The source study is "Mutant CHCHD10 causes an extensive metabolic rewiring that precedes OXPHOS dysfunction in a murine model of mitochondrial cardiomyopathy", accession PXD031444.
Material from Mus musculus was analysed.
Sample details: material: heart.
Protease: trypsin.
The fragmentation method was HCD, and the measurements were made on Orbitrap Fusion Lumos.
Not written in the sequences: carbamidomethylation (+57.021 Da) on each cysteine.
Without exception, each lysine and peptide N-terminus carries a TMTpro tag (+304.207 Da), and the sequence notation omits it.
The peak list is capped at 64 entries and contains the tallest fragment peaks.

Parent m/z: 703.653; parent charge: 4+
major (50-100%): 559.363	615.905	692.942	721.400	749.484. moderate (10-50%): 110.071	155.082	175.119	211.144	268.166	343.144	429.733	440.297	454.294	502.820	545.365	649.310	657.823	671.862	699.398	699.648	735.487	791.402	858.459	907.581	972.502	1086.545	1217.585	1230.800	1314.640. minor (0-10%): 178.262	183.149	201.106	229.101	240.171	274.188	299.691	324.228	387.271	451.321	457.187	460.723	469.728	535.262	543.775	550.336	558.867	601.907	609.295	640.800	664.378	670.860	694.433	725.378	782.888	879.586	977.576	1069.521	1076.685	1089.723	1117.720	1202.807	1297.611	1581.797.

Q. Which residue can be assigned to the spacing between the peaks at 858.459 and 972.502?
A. The step is 114.043; asparagine (N) has residue mass 114.043 and matches it.

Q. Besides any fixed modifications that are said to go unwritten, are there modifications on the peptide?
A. No, none.

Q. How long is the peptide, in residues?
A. A total of 22 residues.

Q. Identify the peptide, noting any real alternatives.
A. {"HRIPVPILPGLPMNNHGNYIVR": "99%"}

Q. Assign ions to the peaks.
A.
ion	m/z
Imm-H	110.071
int(PG)	155.082
y1+	175.119
int(IP-CO)	183.149
int(PM-CO)	201.106
int(IP)	211.144
int(PM)	229.101
int(LPG)	268.166
y2+	274.188
b2++	299.691
int(PIL)	324.228
int(PMN)	343.144
y3+	387.271
y7++	429.733
b5++	454.294
int(PMNN)	457.187
b6++	502.820
y9-NH3++	535.262
y9++	543.775
y4+	550.336
b7++	559.363
y10++	609.295
b8++	615.905
y11-NH3++	649.310
y11++	657.823
y5+	664.378
b10++	692.942
b3-NH3+	694.433
precursor-NH3++++	699.398
precursor-NH3++++ iso1	699.648
y6+	721.400
b11++	749.484
y14-NH3++	782.888
y14++	791.402
y7+	858.459
a5+	879.586
b5+	907.581
y8+	972.502
b15++	977.576
y9-NH3+	1069.521
y9+	1086.545
a7+	1089.723
b7+	1117.720
a8+	1202.807
y10+	1217.585
b8+	1230.800
y11-NH3+	1297.611
y11+	1314.640
y14+	1581.797

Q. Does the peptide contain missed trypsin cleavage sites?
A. 1: after R2.

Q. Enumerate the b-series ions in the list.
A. b2, b5, b6, b7, b8, b10, b11 and b15.

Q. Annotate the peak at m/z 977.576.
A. The ion b15++ gives the peak at m/z 977.576; it corresponds to the first 15 residues (HRIPVPILPGLPMNN), charge 2+.